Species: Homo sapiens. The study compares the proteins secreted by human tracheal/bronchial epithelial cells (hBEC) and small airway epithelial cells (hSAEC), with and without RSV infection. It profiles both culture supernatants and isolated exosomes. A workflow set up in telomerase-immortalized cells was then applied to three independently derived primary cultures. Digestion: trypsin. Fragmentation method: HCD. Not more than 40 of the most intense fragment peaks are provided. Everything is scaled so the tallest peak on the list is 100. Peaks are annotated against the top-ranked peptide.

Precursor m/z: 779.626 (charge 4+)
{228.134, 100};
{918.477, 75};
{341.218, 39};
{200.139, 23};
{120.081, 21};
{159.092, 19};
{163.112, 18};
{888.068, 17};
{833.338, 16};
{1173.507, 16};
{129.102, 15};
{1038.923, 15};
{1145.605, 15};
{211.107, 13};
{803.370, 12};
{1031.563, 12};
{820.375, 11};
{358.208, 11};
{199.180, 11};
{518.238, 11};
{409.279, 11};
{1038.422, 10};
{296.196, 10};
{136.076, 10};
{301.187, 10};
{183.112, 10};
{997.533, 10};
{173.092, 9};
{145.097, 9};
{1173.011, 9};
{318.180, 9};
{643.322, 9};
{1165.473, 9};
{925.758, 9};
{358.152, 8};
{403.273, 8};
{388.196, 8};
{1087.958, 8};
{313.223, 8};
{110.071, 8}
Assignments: 228.134 b2 | 341.218 b3 | 200.139 a2 | 120.081 immonium F | 888.068 y24^3 | 833.338 y15^2 | 1173.507 y21^2 iso1 | 129.102 y1-H2O | 1038.923 y18^2 iso1 | 211.107 b2-NH3 | 803.370 y8 | 358.208 y4 | 518.238 y5 | 1038.422 y18^2 | 301.187 y3 | 1173.011 y21^2 | 318.180 int(LGF) | 925.758 y25^3 | 1087.958 y19^2 | 313.223 a3 | 110.071 immonium H
Top candidate: INLLGFLGLVHC[Carbamidomethyl]LPC[Carbamidomethyl]KDSC[Carbamidomethyl]DGVEC[Carbamidomethyl]GPGK 90%
Elemental formula: C133H215N37O41S4 | Bond coverage: 11 of 27 | Protein: Follistatin-related protein 3 (FSTL3, O95633) | Residues: 81-108 | Species: Homo sapiens | Measured neutral mass: 3114.475 Da | Residues the ladder does not order: I1-N2, G5-L7, G8-L9, H11-L13, P14-D20, G21-E23, P26-K28